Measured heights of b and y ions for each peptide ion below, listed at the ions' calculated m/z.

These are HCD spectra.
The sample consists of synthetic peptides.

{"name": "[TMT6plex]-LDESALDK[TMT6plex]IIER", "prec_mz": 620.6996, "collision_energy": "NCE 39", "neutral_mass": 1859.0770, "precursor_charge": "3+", "mz": [175.119, 304.162, 343.254, 417.246, 444.297, 458.281, 501.811, 530.330, 558.353, 587.324, 593.871, 637.388, 665.885, 674.356, 701.909, 722.427, 745.393, 759.422, 778.969, 843.490, 858.477, 887.588, 973.504, 1002.615, 1115.699], "abundance": [81, 8, 15, 8, 100, 39, 5, 7, 5, 15, 5, 22, 53, 14, 36, 36, 22, 20, 15, 36, 7, 3, 24, 3, 2], "label": ["y1", "y2", "b1", "y3", "y5++", "b2", "y6++", "y4", "y7++", "b3", "y8++", "y9++", "b8++", "b4", "y10++", "b9++", "b5", "y11++", "b10++", "b11++", "b6", "y5", "b7", "y6", "y7"]}

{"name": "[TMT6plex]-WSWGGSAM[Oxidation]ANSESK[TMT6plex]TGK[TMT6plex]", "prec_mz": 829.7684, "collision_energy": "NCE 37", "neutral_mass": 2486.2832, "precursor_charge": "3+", "mz": [376.276, 416.250, 433.297, 446.305, 489.821, 503.282, 534.345, 554.342, 597.858, 654.880, 689.361, 690.398, 746.382, 799.435, 803.404, 842.951, 890.436, 891.603, 899.972, 978.635, 1036.528, 1194.709, 1308.752], "abundance": [43, 100, 49, 21, 67, 82, 54, 25, 36, 27, 40, 39, 18, 9, 36, 6, 30, 12, 10, 21, 10, 13, 13], "label": ["y1", "b1", "y2", "y4++", "y5++", "b2", "y3", "y6++", "y7++", "y8++", "b3", "y9++", "b4", "y11++", "b5", "y12++", "b6", "y4", "y14++", "y5", "y16++", "y7", "y8"]}

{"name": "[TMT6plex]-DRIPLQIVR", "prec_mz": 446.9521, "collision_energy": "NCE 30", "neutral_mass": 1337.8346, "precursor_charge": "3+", "mz": [175.119, 251.153, 363.237, 387.271, 412.763, 476.793, 497.830, 515.330, 533.335, 582.869, 628.414, 725.467, 838.551], "abundance": [86, 71, 29, 29, 14, 100, 29, 71, 86, 57, 29, 86, 14], "label": ["y1", "b2++", "y6++", "y3", "b5++", "b6++", "y8++", "y4", "b7++", "b8++", "y5", "y6", "y7"]}

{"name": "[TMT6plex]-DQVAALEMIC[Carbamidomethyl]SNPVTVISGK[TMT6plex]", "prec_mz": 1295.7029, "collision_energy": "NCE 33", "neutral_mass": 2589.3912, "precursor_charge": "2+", "mz": [345.197, 376.276, 433.297, 473.256, 520.329, 572.324, 633.413, 643.361, 714.398, 732.482, 827.482, 833.529, 956.525, 1029.651, 1087.566, 1200.650, 1230.725, 1360.680, 1390.756, 1447.712, 1503.840, 1561.755, 1634.881, 1763.923], "abundance": [40, 18, 38, 37, 87, 65, 68, 81, 86, 30, 64, 46, 87, 100, 73, 64, 17, 27, 54, 13, 19, 30, 23, 16], "label": ["b1", "y1", "y2", "b2", "y3", "b3", "y4", "b4", "b5", "y5", "b6", "y6", "b7", "y8", "b8", "b9", "y10", "b10", "y11", "b11", "y12", "b12", "y13", "y14"]}

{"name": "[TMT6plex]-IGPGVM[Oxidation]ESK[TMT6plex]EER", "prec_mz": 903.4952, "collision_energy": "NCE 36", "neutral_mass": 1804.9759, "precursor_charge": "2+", "mz": [175.119, 304.162, 343.254, 400.276, 433.204, 497.328, 554.350, 653.418, 703.861, 732.372, 790.462, 800.454, 816.439, 877.494, 929.496, 1006.537, 1406.715, 1463.736], "abundance": [42, 40, 100, 56, 3, 4, 12, 19, 6, 15, 7, 4, 4, 36, 3, 11, 5, 15], "label": ["y1", "y2", "b1", "b2", "y3", "b3", "b4", "b5", "y10++", "y11++", "y4", "b6", "b11++", "y5", "b7", "y6", "y10", "y11"]}

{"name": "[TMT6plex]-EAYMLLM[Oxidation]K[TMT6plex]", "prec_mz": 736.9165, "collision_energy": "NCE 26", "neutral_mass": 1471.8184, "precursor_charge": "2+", "mz": [359.213, 376.276, 430.250, 523.311, 593.313, 636.395, 724.354, 749.479, 837.438, 880.520, 950.522, 1043.583, 1097.557, 1114.620], "abundance": [90, 65, 73, 60, 87, 55, 88, 42, 100, 57, 78, 55, 21, 52], "label": ["b1", "y1", "b2", "y2", "b3", "y3", "b4", "y4", "b5", "y5", "b6", "y6", "b7", "y7"]}

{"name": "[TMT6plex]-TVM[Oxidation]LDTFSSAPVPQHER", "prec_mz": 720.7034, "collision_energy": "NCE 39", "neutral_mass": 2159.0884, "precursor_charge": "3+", "mz": [175.119, 304.162, 331.218, 333.670, 430.286, 431.730, 441.220, 569.279, 577.322, 666.332, 690.406, 765.400, 805.433, 862.453, 906.480, 933.490, 1020.522, 1053.549, 1107.554, 1140.581, 1227.613, 1254.623, 1298.650, 1355.670], "abundance": [15, 4, 6, 19, 24, 3, 12, 5, 43, 66, 15, 6, 29, 100, 29, 11, 14, 3, 14, 2, 2, 2, 1, 1], "label": ["y1", "y2", "b1", "y5++", "b2", "y7++", "y3", "y4", "b3", "y5", "b4", "y6", "b5", "y7", "b6", "y8", "y9", "b7", "y10", "b8", "b9", "y11", "b10", "y12"]}

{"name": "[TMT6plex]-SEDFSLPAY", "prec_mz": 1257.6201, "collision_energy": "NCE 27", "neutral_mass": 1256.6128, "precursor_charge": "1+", "mz": [350.171, 446.245, 561.272, 708.340, 795.372, 908.456, 1005.509, 1076.546], "abundance": [2, 3, 17, 10, 37, 100, 4, 13], "label": ["y3", "b2", "b3", "b4", "b5", "b6", "b7", "b8"]}

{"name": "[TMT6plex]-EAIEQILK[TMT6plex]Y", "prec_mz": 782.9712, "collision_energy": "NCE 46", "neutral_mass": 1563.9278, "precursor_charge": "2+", "mz": [359.213, 430.250, 539.339, 543.334, 652.423, 672.377, 765.507, 800.435, 893.566, 913.519, 1022.608, 1026.603], "abundance": [93, 100, 23, 49, 14, 63, 4, 53, 2, 11, 2, 3], "label": ["b1", "b2", "y2", "b3", "y3", "b4", "y4", "b5", "y5", "b6", "y6", "b7"]}

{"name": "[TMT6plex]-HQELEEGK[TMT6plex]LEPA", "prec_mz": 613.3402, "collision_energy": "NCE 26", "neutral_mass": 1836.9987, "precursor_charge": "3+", "mz": [187.108, 312.669, 316.150, 367.229, 369.211, 433.732, 486.782, 495.288, 498.253, 526.764, 551.303, 624.330, 705.393, 737.414, 761.935, 826.456, 843.514, 866.457, 972.556, 995.500, 1101.599], "abundance": [47, 9, 2, 2, 13, 18, 1, 1, 15, 4, 54, 5, 12, 3, 12, 100, 3, 3, 2, 1, 1], "label": ["y2", "b3++", "y3", "b1", "b4++", "b5++", "y7++", "b2", "b6++", "b7++", "y8++", "b3", "b8++", "b4", "b9++", "b10++", "y6", "b5", "y7", "b6", "y8"]}

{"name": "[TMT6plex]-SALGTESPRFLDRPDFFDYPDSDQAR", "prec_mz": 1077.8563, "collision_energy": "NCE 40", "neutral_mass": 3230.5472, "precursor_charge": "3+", "mz": [175.119, 246.156, 317.202, 374.215, 388.239, 489.242, 501.323, 558.345, 564.814, 576.274, 659.393, 691.301, 752.404, 788.353, 788.435, 830.454, 864.884, 875.467, 878.981, 936.494, 951.417, 1052.474, 1066.444, 1083.563, 1141.076, 1360.580, 1503.800], "abundance": [56, 8, 37, 93, 42, 3, 26, 10, 4, 100, 13, 6, 36, 12, 17, 4, 10, 19, 5, 16, 86, 4, 7, 4, 15, 19, 15], "label": ["y1", "y2", "b1", "y3", "b2", "y4", "b3", "b4", "b9++", "y5", "b5", "y6", "b12++", "y7", "b6", "b13++", "y14++", "b7", "b14++", "b15++", "y8", "y17++", "y9", "b17++", "b18++", "y11", "b12"]}

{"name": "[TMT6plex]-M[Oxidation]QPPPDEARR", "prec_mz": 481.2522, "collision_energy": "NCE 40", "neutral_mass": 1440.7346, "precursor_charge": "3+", "mz": [175.119, 201.632, 266.154, 372.193, 377.206, 402.257, 420.720, 469.246, 505.264, 531.300, 646.327, 743.379, 840.432, 937.485], "abundance": [100, 39, 69, 9, 28, 11, 30, 33, 64, 17, 11, 28, 13, 7], "label": ["y1", "y3++", "y4++", "y6++", "b1", "y3", "y7++", "y8++", "b2", "y4", "y5", "y6", "y7", "y8"]}

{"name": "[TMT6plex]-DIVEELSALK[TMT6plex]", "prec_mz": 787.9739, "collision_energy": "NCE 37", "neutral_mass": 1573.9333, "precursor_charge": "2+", "mz": [345.197, 376.276, 458.281, 489.360, 557.350, 560.397, 647.429, 686.392, 760.513, 815.435, 889.556, 928.519, 1015.551, 1018.598, 1086.588, 1117.667, 1199.672, 1230.751], "abundance": [100, 71, 68, 35, 48, 28, 46, 45, 29, 61, 21, 30, 21, 27, 13, 18, 10, 9], "label": ["b1", "y1", "b2", "y2", "b3", "y3", "y4", "b4", "y5", "b5", "y6", "b6", "b7", "y7", "b8", "y8", "b9", "y9"]}

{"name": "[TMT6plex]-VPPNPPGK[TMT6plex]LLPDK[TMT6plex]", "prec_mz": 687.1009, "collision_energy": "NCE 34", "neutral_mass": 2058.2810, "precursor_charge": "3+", "mz": [294.681, 329.239, 376.276, 426.291, 491.303, 586.394, 588.355, 614.905, 623.390, 637.387, 663.431, 679.932, 701.440, 711.958, 736.474, 768.979, 814.524, 817.506, 831.493, 842.514, 866.032, 888.514, 1228.803, 1325.856, 1422.908, 1536.951, 1634.004], "abundance": [2, 100, 73, 6, 4, 2, 73, 7, 5, 17, 26, 5, 18, 99, 6, 17, 10, 25, 2, 4, 92, 2, 5, 11, 12, 2, 1], "label": ["y3++", "b1", "y1", "b2", "y2", "y6++", "y3", "y7++", "b8++", "b4", "y8++", "b9++", "y4", "y9++", "b10++", "y10++", "y5", "y11++", "b6", "b12++", "y12++", "b7", "y7", "y8", "y9", "y10", "y11"]}